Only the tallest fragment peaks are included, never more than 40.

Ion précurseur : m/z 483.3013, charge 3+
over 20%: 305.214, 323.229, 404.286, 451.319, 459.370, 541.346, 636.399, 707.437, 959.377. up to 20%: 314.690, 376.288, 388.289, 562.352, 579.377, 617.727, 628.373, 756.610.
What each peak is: intact tag = 305.214, b3++ = 314.690, a1 = 376.288, b1 = 404.286, y1 = 451.319, b2 = 541.346, y2-NH3 = 562.352, y2 = 579.377, b3 = 628.373, y3 = 636.399, y4 = 707.437
Matches: {"[+304.2071]-VHSLAGQK[+304.2071]": "99%"}
PTMs: a TMTpro tag on the N-terminus and a TMTpro tag on K8
Chemical formula: C52[13C]14H112N14[15N]4O17
Theoretical neutral mass: 1446.8804 Da
Precursor mass error: +1.2 ppm
Explained intensity: 77%
From protein: Partitioning defective 3 homolog B (PARD3B, Q8TEW8)

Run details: Species sampled: Homo sapiens. Sample conditions: run type: fraction series; extract: whole proteome (no phospho-enrichment); tmt channels: vehicle (DMSO) or ALK inhibitor (AL1), monoculture or coculture with fibroblasts, 4 replicates each; fraction: 21. Proteins were cut into peptides with trypsin. The mass spectrometer used for acquisition was Q Exactive.